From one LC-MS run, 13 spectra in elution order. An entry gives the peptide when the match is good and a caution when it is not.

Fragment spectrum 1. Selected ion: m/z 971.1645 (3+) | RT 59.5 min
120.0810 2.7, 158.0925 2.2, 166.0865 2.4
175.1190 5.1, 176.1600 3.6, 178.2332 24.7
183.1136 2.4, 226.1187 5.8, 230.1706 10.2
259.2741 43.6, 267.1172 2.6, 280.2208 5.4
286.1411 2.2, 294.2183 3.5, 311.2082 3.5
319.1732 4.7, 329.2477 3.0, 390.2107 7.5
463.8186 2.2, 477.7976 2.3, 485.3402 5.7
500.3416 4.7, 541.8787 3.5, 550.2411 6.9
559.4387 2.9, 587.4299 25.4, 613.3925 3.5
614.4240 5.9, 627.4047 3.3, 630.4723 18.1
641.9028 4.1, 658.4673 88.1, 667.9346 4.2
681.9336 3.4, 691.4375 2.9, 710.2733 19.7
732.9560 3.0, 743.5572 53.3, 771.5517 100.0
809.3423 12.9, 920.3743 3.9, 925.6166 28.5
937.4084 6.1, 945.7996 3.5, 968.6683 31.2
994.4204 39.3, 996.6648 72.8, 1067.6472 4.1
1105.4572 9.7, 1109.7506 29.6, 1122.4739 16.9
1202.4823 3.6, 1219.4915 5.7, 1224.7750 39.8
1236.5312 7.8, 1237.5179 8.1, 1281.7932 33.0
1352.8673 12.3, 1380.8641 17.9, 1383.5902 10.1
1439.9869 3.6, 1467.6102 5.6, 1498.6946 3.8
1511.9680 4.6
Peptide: [TMT6plex]-K[TMT6plex]AIPGALN[Deamidated]GVM[Oxidation]FNQGQVC[Carbamidomethyl]C[Carbamidomethyl]AGSR isolated at M+1
Chance of being right: 90%
Mods: a TMT 6/10/11-plex tag on the N-terminus, a TMT 6/10/11-plex tag on K1, deamidation on N8, oxidation on M11, carbamidomethylation on C18 and carbamidomethylation on C19 | Monoisotopic mass: 2909.4716 Da | Protein: Putative aldehyde dehydrogenase DhaS (dhaS, O34660) | Observed mass: 2910.472 Da (M+1 peak) | Order not fixed by the main ion series: P4-A6, G21-S22
Labelled peaks:
- Imm-F, 120.0810
- y1-NH3, 158.0925
- y1, 175.1190
- PGA internal, 226.1187
- tag ion, 230.1706
- LN[Deamidated]G internal, 286.1411
- b1^2+, 294.2183
- y3, 319.1732
- y4, 390.2107
- y5, 550.2411
- a1, 559.4387
- b1, 587.4299
- a2, 630.4723
- b2, 658.4673
- b10-H2O^2+, 681.9336
- y6, 710.2733
- a3, 743.5572
- b3, 771.5517
- y7, 809.3423
- y8-NH3, 920.3743
- y8, 937.4084
- a6, 968.6683
- y9, 994.4204
- b6, 996.6648
- y10-NH3, 1105.4572
- b7, 1109.7506
- y10, 1122.4739
- y11-NH3, 1219.4915
- b8, 1224.7750
- y11, 1236.5312
- b9, 1281.7932
- a10, 1352.8673
- b10, 1380.8641
- y12, 1383.5902

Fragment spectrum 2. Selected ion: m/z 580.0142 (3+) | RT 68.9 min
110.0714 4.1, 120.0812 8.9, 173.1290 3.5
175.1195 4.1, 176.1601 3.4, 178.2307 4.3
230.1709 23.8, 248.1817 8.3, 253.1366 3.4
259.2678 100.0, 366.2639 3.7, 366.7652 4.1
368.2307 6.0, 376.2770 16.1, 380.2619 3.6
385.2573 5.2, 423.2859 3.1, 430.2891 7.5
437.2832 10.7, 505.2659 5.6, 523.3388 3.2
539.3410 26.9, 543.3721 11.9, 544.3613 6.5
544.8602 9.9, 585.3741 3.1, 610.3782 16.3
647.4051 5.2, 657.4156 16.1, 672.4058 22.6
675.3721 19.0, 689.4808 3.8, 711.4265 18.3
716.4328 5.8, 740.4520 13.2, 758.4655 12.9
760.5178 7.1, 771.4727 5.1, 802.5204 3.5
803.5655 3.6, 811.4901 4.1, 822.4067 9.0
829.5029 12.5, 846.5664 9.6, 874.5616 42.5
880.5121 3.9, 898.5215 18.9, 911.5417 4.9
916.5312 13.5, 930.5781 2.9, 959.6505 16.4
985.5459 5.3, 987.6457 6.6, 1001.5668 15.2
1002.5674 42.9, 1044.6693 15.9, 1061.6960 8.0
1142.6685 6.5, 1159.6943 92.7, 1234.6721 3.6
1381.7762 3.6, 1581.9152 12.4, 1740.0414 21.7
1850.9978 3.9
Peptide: unidentified
Observed mass: 1737.021 Da

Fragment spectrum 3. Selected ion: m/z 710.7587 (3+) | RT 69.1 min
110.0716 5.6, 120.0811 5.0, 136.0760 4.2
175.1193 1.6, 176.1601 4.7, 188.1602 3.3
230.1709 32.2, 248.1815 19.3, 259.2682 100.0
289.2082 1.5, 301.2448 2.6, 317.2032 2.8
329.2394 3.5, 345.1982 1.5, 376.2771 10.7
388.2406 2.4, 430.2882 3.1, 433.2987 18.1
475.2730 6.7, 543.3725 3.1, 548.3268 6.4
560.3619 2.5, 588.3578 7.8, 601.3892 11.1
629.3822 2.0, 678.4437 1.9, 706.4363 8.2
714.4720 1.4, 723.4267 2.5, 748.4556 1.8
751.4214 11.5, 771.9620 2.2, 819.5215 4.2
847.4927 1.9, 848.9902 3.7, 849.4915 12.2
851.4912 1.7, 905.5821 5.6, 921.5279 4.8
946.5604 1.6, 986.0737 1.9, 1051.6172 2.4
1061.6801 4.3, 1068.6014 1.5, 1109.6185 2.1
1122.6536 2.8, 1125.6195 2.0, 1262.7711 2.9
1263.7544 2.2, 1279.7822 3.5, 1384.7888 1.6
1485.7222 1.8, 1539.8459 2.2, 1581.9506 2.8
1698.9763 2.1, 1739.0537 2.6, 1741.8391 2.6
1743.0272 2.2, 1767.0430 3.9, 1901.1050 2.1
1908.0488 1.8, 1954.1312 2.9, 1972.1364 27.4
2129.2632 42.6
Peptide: [TMT6plex]-SASIYVAFGVK[TMT6plex]DGK[TMT6plex] isolated at M+1
Chance of being right: 99%
Mods: a TMT 6/10/11-plex tag on the N-terminus, a TMT 6/10/11-plex tag on K11 and a TMT 6/10/11-plex tag on K14 | Monoisotopic mass: 2128.2501 Da | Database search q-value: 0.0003 | Protein: Isoleucine--tRNA ligase (ileS, Q45477) | Observed mass: 2129.254 Da (M+1 peak) | Order not fixed by the main ion series: none
Labelled peaks:
- Imm-F, 120.0811
- Imm-Y, 136.0760
- tag ion, 230.1709
- a1, 289.2082
- b1, 317.2032
- y1, 376.2771
- b2, 388.2406
- y2, 433.2987
- b3, 475.2730
- y3, 548.3268
- a4, 560.3619
- b4, 588.3578
- GVK[TMT6plex]D internal, 629.3822
- a5, 723.4267
- b5, 751.4214
- b12^2+, 848.9902
- b12^2+ 13C, 849.4915
- y4, 905.5821
- b7, 921.5279
- y6, 1061.6801
- b8, 1068.6014
- b9, 1125.6195
- y8, 1279.7822
- b11, 1581.9506
- precursor, 2129.2632

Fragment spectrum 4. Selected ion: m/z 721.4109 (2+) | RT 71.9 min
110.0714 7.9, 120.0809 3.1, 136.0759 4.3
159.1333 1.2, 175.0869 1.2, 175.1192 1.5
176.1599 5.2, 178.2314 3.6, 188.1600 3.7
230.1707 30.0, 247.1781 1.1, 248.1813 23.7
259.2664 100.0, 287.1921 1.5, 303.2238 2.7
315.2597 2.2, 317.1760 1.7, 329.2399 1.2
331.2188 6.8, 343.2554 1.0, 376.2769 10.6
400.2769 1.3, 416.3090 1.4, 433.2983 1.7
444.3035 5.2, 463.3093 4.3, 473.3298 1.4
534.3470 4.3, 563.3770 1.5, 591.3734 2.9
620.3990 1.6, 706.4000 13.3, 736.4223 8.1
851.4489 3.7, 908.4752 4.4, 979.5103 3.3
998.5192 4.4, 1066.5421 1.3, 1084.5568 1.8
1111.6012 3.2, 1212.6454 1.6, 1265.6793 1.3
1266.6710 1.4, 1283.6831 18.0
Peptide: [TMT6plex]-TLFDW[Oxidation]ASK[TMT6plex]
Chance of being right: 90%
Mods: a TMT 6/10/11-plex tag on the N-terminus, oxidation on W5 and a TMT 6/10/11-plex tag on K8 | Monoisotopic mass: 1440.8019 Da | Precursor mass error: +3.7 ppm | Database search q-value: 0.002 | Protein: Putative NAD(P)H nitroreductase YfkO (yfkO, O34475) | Observed mass: 1440.807 Da | Order not fixed by the main ion series: none
Labelled peaks:
- Imm-F, 120.0809
- tag ion, 230.1707
- a1, 303.2238
- b1, 331.2188
- y1, 376.2769
- a2, 416.3090
- b2, 444.3035
- y2, 463.3093
- y3, 534.3470
- a3, 563.3770
- b3, 591.3734
- b4, 706.4000
- y4, 736.4223
- y5, 851.4489
- b5, 908.4752
- b6, 979.5103
- y6, 998.5192
- b7, 1066.5421
- y7, 1111.6012

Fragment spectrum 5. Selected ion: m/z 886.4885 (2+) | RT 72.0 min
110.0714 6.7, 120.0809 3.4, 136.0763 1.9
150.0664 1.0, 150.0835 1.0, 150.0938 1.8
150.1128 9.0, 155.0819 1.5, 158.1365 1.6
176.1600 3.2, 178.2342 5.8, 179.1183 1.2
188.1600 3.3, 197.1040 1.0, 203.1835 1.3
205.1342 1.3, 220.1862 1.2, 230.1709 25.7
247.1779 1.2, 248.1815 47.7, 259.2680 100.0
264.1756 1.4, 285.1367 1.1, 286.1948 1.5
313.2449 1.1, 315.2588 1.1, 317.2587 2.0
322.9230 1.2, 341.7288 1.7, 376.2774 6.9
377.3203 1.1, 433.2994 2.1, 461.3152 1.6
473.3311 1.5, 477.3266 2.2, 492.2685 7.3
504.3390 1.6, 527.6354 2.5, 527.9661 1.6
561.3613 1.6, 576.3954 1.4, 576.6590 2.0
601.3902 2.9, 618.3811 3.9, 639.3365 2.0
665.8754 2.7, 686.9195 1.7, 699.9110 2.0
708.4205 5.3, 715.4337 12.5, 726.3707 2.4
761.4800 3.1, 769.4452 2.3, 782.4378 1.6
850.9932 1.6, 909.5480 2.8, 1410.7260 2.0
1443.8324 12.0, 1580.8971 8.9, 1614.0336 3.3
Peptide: [TMT6plex]-FDFSHFGQVTK[TMT6plex] isolated at M+1
Chance of being right: 85%
Other candidates: another sequence or form, probability 15%
Mods: a TMT 6/10/11-plex tag on the N-terminus and a TMT 6/10/11-plex tag on K11 | Monoisotopic mass: 1769.9507 Da | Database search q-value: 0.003 | Protein: Alanine--tRNA ligase (alaS, O34526) | Observed mass: 1770.962 Da (M+1 peak) | Order not fixed by the main ion series: F1-D2, H5-F6, G7-Q8
Labelled peaks:
- Imm-H, 110.0714
- Imm-F, 120.0809
- tag ion, 230.1709
- y1, 376.2774
- y2, 477.3266
- b2, 492.2685
- y3, 576.3954
- b3, 639.3365
- b4, 726.3707
- y5, 761.4800

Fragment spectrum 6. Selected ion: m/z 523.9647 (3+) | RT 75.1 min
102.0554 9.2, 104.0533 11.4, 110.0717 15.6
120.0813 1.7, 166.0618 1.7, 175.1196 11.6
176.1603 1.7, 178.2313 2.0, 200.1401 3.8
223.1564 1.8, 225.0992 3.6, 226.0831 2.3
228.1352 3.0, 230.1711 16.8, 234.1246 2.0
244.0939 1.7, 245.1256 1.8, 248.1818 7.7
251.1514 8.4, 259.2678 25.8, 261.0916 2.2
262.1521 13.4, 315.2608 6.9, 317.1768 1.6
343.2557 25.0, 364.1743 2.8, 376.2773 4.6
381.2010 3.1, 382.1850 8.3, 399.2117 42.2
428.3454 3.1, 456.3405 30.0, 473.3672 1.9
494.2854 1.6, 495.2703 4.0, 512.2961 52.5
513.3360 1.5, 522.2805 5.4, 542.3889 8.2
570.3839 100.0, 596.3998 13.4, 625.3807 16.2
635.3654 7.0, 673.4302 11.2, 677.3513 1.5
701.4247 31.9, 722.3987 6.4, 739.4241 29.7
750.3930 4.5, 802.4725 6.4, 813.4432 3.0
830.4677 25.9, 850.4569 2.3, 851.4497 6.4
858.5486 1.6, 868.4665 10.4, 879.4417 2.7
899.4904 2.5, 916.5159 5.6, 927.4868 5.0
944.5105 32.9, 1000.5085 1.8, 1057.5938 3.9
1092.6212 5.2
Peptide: [TMT6plex]-LLNMENILHSR isolated at M+1
Chance of being right: 99%
Mods: a TMT 6/10/11-plex tag on the N-terminus | Monoisotopic mass: 1567.8707 Da | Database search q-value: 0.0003 | Protein: Negative regulator of genetic competence ClpC/MecB (clpC, P37571) | Observed mass: 1568.872 Da (M+1 peak) | Order not fixed by the main ion series: none
Labelled peaks:
- Imm-E, 102.0554
- Imm-M, 104.0533
- Imm-H, 110.0717
- y1, 175.1196
- LN-CO internal, 200.1401
- LH-CO internal, 223.1564
- HS internal, 225.0992
- EN-H2O internal, 226.0831
- LN internal, 228.1352
- tag ion, 230.1711
- EN internal, 244.0939
- y2-NH3, 245.1256
- LH internal, 251.1514
- ME internal, 261.0916
- y2, 262.1521
- a1, 315.2608
- b1, 343.2557
- y3-H2O, 381.2010
- y3-NH3, 382.1850
- y3, 399.2117
- a2, 428.3454
- b2, 456.3405
- y4-H2O, 494.2854
- y4-NH3, 495.2703
- y4, 512.2961
- a3, 542.3889
- b3, 570.3839
- y5, 625.3807
- a4, 673.4302
- b4, 701.4247
- y6-NH3, 722.3987
- y6, 739.4241
- a5, 802.4725
- b5-NH3, 813.4432
- b5, 830.4677
- y7-H2O, 850.4569
- y7, 868.4665
- a6, 916.5159
- b6-NH3, 927.4868
- b6, 944.5105
- b7, 1057.5938

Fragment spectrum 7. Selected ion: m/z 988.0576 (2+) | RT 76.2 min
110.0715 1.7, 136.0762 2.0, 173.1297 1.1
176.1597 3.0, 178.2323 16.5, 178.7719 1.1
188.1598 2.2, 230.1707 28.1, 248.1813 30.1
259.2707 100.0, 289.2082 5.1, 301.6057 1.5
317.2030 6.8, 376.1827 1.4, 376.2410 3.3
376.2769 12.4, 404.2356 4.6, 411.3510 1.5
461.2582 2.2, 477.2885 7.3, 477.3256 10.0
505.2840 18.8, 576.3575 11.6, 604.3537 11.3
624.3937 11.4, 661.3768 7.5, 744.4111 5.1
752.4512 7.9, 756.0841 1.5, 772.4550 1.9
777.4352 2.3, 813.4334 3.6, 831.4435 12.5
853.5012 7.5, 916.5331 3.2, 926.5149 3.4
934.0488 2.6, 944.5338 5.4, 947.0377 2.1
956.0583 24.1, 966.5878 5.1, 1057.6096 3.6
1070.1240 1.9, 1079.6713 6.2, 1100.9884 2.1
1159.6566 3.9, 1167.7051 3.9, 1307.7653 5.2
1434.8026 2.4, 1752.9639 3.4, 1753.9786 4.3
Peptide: [TMT6plex]-SSTVGM[Oxidation]SILTQFTK[TMT6plex] isolated at M+1
Chance of being right: 99%
Mods: a TMT 6/10/11-plex tag on the N-terminus, oxidation on M6 and a TMT 6/10/11-plex tag on K14 | Monoisotopic mass: 1973.0909 Da | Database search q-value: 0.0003 | Protein: Imidazole glycerol phosphate synthase subunit HisH (hisH, O34565) | Observed mass: 1974.101 Da (M+1 peak) | Order not fixed by the main ion series: M6-S7
Labelled peaks:
- tag ion, 230.1707
- a1, 289.2082
- b1, 317.2030
- a2, 376.2410
- y1, 376.2769
- b2, 404.2356
- a3, 477.2885
- y2, 477.3256
- b3, 505.2840
- a4, 576.3575
- b4, 604.3537
- y3, 624.3937
- b5, 661.3768
- b6-CH4SO, 744.4111
- y4, 752.4512
- y12-NH3^2+, 777.4352
- b7-CH4SO, 831.4435
- y5, 853.5012
- b8-CH4SO, 944.5338
- y6, 966.5878
- b9-CH4SO, 1057.6096
- y7, 1079.6713

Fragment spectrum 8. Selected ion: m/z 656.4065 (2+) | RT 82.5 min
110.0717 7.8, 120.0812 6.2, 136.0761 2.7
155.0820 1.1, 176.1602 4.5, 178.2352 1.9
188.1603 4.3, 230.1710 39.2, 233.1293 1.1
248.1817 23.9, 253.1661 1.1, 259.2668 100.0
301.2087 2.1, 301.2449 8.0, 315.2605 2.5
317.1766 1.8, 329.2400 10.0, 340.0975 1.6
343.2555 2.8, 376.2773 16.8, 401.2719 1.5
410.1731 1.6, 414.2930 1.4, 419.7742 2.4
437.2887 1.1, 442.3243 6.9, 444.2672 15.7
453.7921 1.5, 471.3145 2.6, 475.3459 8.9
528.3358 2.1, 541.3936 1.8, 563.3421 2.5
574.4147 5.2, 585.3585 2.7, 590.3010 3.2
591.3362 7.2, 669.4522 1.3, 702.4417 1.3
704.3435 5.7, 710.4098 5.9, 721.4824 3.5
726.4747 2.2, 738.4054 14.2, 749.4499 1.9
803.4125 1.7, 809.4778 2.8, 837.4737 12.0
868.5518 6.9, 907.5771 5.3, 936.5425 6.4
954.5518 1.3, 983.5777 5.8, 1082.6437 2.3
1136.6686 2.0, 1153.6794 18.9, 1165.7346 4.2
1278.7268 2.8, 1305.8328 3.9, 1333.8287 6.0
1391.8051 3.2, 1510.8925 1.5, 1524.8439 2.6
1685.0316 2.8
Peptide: [TMT6plex]-VDFFVVK[TMT6plex]
Chance of being right: 99%
Mods: a TMT 6/10/11-plex tag on the N-terminus and a TMT 6/10/11-plex tag on K7 | Monoisotopic mass: 1310.8004 Da | Precursor mass error: -1.5 ppm | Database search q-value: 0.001 | Protein: Phenylalanine--tRNA ligase beta subunit (pheT, P17922) | Observed mass: 1310.798 Da | Order not fixed by the main ion series: none
Labelled peaks:
- Imm-F, 120.0812
- tag ion, 230.1710
- a1, 301.2449
- b1, 329.2400
- y1, 376.2773
- DFF internal, 410.1731
- b2, 444.2672
- y2, 475.3459
- a3, 563.3421
- y3, 574.4147
- b3, 591.3362
- a4, 710.4098
- y4, 721.4824
- b4, 738.4054
- a5, 809.4778
- b5, 837.4737
- y5, 868.5518
- b6, 936.5425
- y6, 983.5777

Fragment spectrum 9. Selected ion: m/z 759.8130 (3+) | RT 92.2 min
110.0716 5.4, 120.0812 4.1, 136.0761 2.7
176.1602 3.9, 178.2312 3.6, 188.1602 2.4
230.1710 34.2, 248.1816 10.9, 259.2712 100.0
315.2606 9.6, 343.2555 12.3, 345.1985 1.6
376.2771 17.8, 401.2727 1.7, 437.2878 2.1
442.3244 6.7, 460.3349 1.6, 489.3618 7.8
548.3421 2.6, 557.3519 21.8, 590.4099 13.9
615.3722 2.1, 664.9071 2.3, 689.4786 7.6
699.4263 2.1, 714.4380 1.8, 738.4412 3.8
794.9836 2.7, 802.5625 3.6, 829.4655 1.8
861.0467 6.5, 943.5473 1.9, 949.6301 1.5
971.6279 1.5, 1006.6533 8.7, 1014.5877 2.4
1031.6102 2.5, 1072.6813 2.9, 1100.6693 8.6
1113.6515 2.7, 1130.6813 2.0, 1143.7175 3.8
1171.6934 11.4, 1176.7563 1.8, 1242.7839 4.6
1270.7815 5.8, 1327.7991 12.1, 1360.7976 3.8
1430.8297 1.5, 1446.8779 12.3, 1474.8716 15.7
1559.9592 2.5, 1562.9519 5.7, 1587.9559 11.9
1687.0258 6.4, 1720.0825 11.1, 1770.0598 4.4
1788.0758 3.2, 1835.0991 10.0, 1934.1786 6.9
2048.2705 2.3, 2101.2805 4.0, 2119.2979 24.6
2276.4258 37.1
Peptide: [TMT6plex]-IVDGK[TMT6plex]EAVGFLVTIK[TMT6plex] isolated at M+1
Chance of being right: 99%
Mods: a TMT 6/10/11-plex tag on the N-terminus, a TMT 6/10/11-plex tag on K5 and a TMT 6/10/11-plex tag on K15 | Monoisotopic mass: 2275.4124 Da | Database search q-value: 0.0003 | Protein: Dihydrolipoyllysine-residue succinyltransferase component of 2-oxoglutarate dehydrogenase complex (odhB, P16263) | Observed mass: 2276.417 Da (M+1 peak) | Order not fixed by the main ion series: G4-K5, A7-V8
Labelled peaks:
- Imm-F, 120.0812
- tag ion, 230.1710
- a1, 315.2606
- b1, 343.2555
- y1, 376.2771
- b2, 442.3244
- y2, 489.3618
- b3, 557.3519
- y3, 590.4099
- GK[TMT6plex]EA internal, 615.3722
- y4, 689.4786
- y5, 802.5625
- y6, 949.6301
- b5, 971.6279
- y7, 1006.6533
- a6, 1072.6813
- b6, 1100.6693
- y9, 1176.7563
- a8, 1242.7839
- b8, 1270.7815
- b9, 1327.7991
- a10, 1446.8779
- b10, 1474.8716
- a11, 1559.9592
- b11, 1587.9559
- b12, 1687.0258
- y12, 1720.0825
- b13-H2O, 1770.0598
- b13, 1788.0758
- y13, 1835.0991
- y14, 1934.1786
- precursor, 2276.4258

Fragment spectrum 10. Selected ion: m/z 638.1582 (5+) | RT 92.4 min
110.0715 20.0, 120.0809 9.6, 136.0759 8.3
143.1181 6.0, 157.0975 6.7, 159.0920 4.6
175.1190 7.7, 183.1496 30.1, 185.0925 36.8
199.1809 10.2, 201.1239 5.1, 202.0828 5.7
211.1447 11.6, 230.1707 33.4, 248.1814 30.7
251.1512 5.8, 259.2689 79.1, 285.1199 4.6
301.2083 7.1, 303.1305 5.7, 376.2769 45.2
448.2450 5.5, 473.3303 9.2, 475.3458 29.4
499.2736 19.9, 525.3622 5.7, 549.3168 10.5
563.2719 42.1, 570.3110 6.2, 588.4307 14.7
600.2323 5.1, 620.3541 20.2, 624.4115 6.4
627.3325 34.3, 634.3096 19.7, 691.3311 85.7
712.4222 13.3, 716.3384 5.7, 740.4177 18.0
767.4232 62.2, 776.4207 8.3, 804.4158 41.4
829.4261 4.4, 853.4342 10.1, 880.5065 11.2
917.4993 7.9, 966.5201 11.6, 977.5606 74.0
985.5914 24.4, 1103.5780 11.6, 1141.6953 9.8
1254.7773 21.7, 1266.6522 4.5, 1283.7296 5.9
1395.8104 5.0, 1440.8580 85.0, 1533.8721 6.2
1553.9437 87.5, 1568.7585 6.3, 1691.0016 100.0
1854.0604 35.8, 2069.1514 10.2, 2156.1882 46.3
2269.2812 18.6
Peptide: [TMT6plex]-AM[Oxidation]DAGIILSNTYHLWLRPGQDIVK[TMT6plex] isolated at M+1
Chance of being right: 98%
Mods: a TMT 6/10/11-plex tag on the N-terminus, oxidation on M2 and a TMT 6/10/11-plex tag on K24 | Monoisotopic mass: 3184.7473 Da | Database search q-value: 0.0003 | Protein: Queuine tRNA-ribosyltransferase (tgt, O32053) | Observed mass: 3185.755 Da (M+1 peak) | Order not fixed by the main ion series: N10-T11, P18-D21
Labelled peaks:
- Imm-H, 110.0715
- Imm-Y, 136.0759
- Imm-W, 159.0920
- LS internal, 201.1239
- SN internal, 202.0828
- tag ion, 230.1707
- HL internal, 251.1512
- SNT-H2O internal, 285.1199
- b1, 301.2083
- SNT internal, 303.1305
- y1, 376.2769
- b2, 448.2450
- y2, 475.3458
- b3-CH4SO, 499.2736
- b3, 563.2719
- b4-CH4SO, 570.3110
- y3, 588.4307
- b5-CH4SO, 627.3325
- b4, 634.3096
- b5, 691.3311
- y10-NH3^2+, 712.4222
- b6-CH4SO, 740.4177
- a6, 776.4207
- b6, 804.4158
- b7, 917.4993
- y7, 985.5914
- y8, 1141.6953
- y9, 1254.7773
- y10, 1440.8580
- y11, 1553.9437
- y12, 1691.0016
- y13, 1854.0604
- y15, 2069.1514
- y16, 2156.1882
- y17, 2269.2812

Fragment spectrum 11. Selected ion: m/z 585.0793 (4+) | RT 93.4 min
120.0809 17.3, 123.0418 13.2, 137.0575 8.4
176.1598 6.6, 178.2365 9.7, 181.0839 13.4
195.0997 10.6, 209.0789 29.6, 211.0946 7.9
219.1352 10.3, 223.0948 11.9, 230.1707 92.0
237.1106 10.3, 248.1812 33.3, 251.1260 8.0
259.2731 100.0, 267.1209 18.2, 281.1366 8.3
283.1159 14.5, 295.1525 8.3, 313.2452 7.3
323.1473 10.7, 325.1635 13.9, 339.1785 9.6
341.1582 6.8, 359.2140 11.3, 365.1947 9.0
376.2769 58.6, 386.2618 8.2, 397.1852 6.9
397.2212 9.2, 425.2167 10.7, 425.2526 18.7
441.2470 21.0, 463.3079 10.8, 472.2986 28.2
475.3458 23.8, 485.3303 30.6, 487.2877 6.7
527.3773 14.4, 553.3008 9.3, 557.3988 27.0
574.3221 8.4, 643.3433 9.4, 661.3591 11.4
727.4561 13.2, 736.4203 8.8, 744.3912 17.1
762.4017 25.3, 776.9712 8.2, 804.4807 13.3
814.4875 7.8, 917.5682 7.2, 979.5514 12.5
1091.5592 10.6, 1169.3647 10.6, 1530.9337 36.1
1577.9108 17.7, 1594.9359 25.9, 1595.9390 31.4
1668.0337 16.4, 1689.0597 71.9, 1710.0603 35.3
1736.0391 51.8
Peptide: [TMT6plex]-WASSTLSEISQLSNQVK[TMT6plex] isolated at M+1
Chance of being right: 99%
Mods: a TMT 6/10/11-plex tag on the N-terminus and a TMT 6/10/11-plex tag on K17 | Monoisotopic mass: 2335.2789 Da | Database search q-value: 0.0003 | Protein: Uncharacterized protein YtlQ (ytlQ, O34471) | Observed mass: 2336.288 Da (M+1 peak) | Order not fixed by the main ion series: W1-A2, L6-E8, I9-Q11, S13-Q15
Labelled peaks:
- tag ion, 230.1707
- y1, 376.2769
- y2, 475.3458
- b2, 487.2877
- b3, 574.3221
- b4-H2O, 643.3433
- b4, 661.3591
- b5-H2O, 744.3912
- b5, 762.4017
- y5, 804.4807
- y6, 917.5682
- b8, 1091.5592

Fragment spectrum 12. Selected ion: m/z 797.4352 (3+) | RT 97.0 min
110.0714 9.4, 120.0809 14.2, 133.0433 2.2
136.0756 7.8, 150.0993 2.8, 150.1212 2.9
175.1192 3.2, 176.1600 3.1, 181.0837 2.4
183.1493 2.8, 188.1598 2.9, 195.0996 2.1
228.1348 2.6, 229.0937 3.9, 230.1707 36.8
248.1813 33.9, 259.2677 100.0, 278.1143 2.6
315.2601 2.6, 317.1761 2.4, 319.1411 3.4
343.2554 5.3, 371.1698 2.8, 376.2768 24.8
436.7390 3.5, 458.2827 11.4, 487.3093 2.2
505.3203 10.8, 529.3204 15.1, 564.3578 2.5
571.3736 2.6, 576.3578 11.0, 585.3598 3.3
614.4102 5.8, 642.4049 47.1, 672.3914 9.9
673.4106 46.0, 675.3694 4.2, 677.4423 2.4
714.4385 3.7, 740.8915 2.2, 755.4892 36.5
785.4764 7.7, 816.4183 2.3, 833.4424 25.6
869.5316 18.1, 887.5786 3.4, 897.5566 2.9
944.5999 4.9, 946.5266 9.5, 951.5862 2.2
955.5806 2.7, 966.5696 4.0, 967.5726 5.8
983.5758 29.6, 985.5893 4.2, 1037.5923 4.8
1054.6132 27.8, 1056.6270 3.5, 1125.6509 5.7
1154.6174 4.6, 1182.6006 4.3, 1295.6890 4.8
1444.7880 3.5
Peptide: [TMT6plex]-LDALINNAAGNFIC[Carbamidomethyl]PAEK[TMT6plex] isolated at M+1
Chance of being right: 85%
Other candidates: [TMT6plex]-LDALINNAAGN[Deamidated]FIC[Carbamidomethyl]PAEK[TMT6plex], probability 10%
The extra dalton could be deamidation or an isotope peak.
Mods: a TMT 6/10/11-plex tag on the N-terminus, carbamidomethylation on C14 and a TMT 6/10/11-plex tag on K18 | Monoisotopic mass: 2388.2877 Da | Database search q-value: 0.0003 | Protein: Probable 2,4-dienoyl-CoA reductase [(2E)-enoyl-CoA-producing] (fadH, O34717) | Observed mass: 2389.284 Da (M+1 peak) | Order not fixed by the main ion series: G10-F12
Labelled peaks (best match):
- Imm-F, 120.0809
- Imm-C(cam), 133.0433
- IN internal, 228.1348
- NN internal, 229.0937
- tag ion, 230.1707
- a1, 315.2601
- GNF internal, 319.1411
- b1, 343.2554
- NNAA internal, 371.1698
- y1, 376.2768
- b2, 458.2827
- y2-H2O, 487.3093
- y2, 505.3203
- b3, 529.3204
- y3, 576.3578
- a4, 614.4102
- b4, 642.4049
- y4, 673.4106
- b5, 755.4892
- y5-NH3, 816.4183
- y5, 833.4424
- b6, 869.5316
- y6, 946.5266
- a7, 955.5806
- b7, 983.5758
- b8-NH3, 1037.5923
- b8, 1054.6132
- b9, 1125.6509

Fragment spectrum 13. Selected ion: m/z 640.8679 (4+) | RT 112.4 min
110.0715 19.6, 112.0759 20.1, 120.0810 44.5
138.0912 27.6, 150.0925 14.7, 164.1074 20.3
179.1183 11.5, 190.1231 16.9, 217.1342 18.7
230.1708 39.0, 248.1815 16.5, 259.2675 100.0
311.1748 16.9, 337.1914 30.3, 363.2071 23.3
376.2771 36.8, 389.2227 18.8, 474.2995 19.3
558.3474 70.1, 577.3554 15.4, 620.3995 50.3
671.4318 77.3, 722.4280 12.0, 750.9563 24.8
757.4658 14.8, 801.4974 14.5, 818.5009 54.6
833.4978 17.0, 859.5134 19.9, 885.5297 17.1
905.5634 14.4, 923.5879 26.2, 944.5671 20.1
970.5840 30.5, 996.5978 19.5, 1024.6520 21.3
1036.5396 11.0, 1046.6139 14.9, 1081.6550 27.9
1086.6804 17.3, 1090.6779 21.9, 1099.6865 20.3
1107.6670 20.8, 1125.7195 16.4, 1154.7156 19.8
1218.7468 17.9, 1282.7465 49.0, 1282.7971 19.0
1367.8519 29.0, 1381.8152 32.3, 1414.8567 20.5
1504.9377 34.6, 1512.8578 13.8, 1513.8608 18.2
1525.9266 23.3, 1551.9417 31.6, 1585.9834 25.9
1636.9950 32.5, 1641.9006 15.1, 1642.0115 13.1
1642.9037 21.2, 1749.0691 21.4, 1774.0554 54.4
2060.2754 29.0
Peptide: [TMT6plex]-VTQLFVEMVEEYK[TMT6plex]QK[TMT6plex] isolated at M+2
Chance of being right: 99%
Mods: a TMT 6/10/11-plex tag on the N-terminus, a TMT 6/10/11-plex tag on K13 and a TMT 6/10/11-plex tag on K15 | Monoisotopic mass: 2557.4434 Da | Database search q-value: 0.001 | Protein: Pyridoxal 5'-phosphate synthase subunit PdxT (pdxT, P37528) | Observed mass: 2559.442 Da (M+2 peak) | Order not fixed by the main ion series: V1-Q3, Y12-Q14
Labelled peaks:
- Imm-F, 120.0810
- tag ion, 230.1708
- y1, 376.2771
- QLF internal, 389.2227
- b3, 558.3474
- y5^2+, 577.3554
- b4, 671.4318
- b5, 818.5009
- y4, 1024.6520
- b7, 1046.6139
- y6, 1282.7465
- y7, 1381.8152
- y8, 1512.8578
- y8 13C, 1513.8608
- y9, 1641.9006
- y9 13C, 1642.9037

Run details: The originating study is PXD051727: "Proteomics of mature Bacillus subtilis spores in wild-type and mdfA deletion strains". Species of origin: Bacillus subtilis PY79. The sample: strain: PY79; material: mature spores; extract: high pH reversed-phase peptide fraction; fraction: 7. The proteins underwent trypsin digestion. The peptides were measured on Orbitrap Fusion.